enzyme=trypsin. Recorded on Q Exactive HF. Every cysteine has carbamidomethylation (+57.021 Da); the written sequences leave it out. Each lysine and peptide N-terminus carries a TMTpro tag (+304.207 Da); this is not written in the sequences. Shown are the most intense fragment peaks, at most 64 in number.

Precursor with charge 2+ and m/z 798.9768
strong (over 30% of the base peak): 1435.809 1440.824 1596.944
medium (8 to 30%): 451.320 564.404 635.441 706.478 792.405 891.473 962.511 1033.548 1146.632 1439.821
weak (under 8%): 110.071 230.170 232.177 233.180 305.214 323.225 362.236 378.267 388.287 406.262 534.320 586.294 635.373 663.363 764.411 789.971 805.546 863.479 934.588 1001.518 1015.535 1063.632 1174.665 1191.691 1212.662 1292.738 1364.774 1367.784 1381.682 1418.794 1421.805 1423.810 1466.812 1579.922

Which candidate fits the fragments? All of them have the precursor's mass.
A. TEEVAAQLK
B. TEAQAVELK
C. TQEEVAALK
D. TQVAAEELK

C fits best. Match counts for b and y ions: 6 for A, 6 for B, 16 for C and 8 for D.

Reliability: 99%
Peak labels: 305.214 -> intact tag, 378.267 -> a1, 406.262 -> b1, 451.320 -> y1, 534.320 -> b2, 564.404 -> y2, 635.373 -> a3, 635.441 -> y3, 663.363 -> b3, 706.478 -> y4, 764.411 -> a4, 789.971 -> p-H2O++, 792.405 -> b4, 805.546 -> y5, 863.479 -> a5, 891.473 -> b5, 934.588 -> y6, 962.511 -> b6, 1015.535 -> b7-H2O, 1033.548 -> b7, 1063.632 -> y7, 1146.632 -> b8, 1174.665 -> y8-NH3, 1191.691 -> y8, 1596.944 -> p